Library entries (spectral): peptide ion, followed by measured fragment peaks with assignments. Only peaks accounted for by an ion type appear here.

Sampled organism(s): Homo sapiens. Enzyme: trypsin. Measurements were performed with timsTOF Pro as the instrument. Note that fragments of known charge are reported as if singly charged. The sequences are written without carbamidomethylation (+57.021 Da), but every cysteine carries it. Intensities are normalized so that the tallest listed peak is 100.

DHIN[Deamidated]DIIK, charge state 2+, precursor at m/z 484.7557
    253.092 = 27% <b_2>
    366.176 = 19% <b_3>
    475.749 = 8% <prec-H2O^2>
    481.200 = 28% <b_4>
    488.311 = 12% <y_4>
    568.240 = 7% <a_5>
    578.213 = 17% <b_5-H2O>
    596.233 = 79% <b_5>
    603.335 = 56% <y_5>
    681.319 = 29% <a_6>
    709.319 = 100% <b_6>
    716.424 = 44% <y_6>
    804.396 = 5% <b_7-H2O>
    968.501 = 43% <prec>
Reliability: almost certain

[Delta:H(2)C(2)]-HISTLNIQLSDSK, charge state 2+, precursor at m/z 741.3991
    277.167 = 5% <b_2>
    364.201 = 2% <b_3>
    418.190 = 1% <y_4-H2O>
    436.200 = 2% <y_4>
    444.223 = 3% <y_8-NH3^2>
    549.292 = 5% <y_5>
    550.335 = 3% <a_5>
    578.331 = 3% <b_5>
    677.344 = 4% <y_6>
    692.374 = 8% <b_6>
    805.457 = 8% <b_7>
    904.475 = 2% <y_8>
    933.517 = 3% <b_8>
    1017.553 = 1% <y_9>
    1118.606 = 3% <y_10>
    1205.644 = 12% <y_11>
    1248.664 = 2% <b_11>
    1318.721 = 1% <y_12>
    1481.799 = 100% <prec>
Reliability: highly likely